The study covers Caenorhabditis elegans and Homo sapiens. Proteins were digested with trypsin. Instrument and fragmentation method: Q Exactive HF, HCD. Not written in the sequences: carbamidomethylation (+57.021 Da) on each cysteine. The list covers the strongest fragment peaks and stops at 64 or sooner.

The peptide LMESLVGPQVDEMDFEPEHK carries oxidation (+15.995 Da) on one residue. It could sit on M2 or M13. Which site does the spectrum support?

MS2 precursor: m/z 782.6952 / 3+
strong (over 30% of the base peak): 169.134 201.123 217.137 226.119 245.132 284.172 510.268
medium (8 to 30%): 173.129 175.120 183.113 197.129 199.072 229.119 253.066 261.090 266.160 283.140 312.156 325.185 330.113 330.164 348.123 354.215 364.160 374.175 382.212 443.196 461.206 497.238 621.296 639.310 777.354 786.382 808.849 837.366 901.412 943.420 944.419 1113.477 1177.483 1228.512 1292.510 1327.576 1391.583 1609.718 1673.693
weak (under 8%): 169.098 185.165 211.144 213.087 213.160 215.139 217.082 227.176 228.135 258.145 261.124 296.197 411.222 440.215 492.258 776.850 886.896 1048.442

The position is M13, as in LMESLVGPQVDEM[+15.9949]DFEPEHK. Fits M13, not M2: b2 at 245.132, y14(2+) at 837.366 and y10 at 1292.510.

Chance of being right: 99%
Fragment ions:
| m/z | ion |
|---|---|
| 173.129 | int SL-CO |
| 183.113 | int SL-H2O |
| 185.165 | int LV-CO |
| 199.072 | int ES-H2O |
| 201.123 | int SL |
| 213.160 | int LV |
| 217.082 | int ES |
| 217.137 | a2 |
| 226.119 | int PQ |
| 228.135 | int QV |
| 245.132 | b2 |
| 261.090 | int ME |
| 266.160 | y2-H2O |
| 283.140 | int GPQ |
| 284.172 | y2 |
| 312.156 | int ESL-H2O |
| 325.185 | int PQV |
| 330.113 | int MES-H2O |
| 330.164 | int ESL |
| 348.123 | int MES |
| 364.160 | int PEH |
| 374.175 | b3 |
| 382.212 | int VGPQ |
| 440.215 | int PQVD |
| 443.196 | b4-H2O |
| 461.206 | b4 |
| 492.258 | y4-H2O |
| 510.268 | y4 |
| 621.296 | y5-H2O |
| 639.310 | y5 |
| 776.850 | y13-CH4SO(2+) |
| 777.354 | y13-CH4SO(2+)+i |
| 786.382 | y6 |
| 808.849 | y13(2+) |
| 837.366 | y14(2+) |
| 886.896 | y15(2+) |
| 901.412 | y7 |
| 1048.442 | y8 |
| 1177.483 | y9 |
| 1228.512 | y10-CH4SO |
| 1292.510 | y10 |
| 1327.576 | y11-CH4SO |
| 1391.583 | y11 |
| 1609.718 | y14-CH4SO |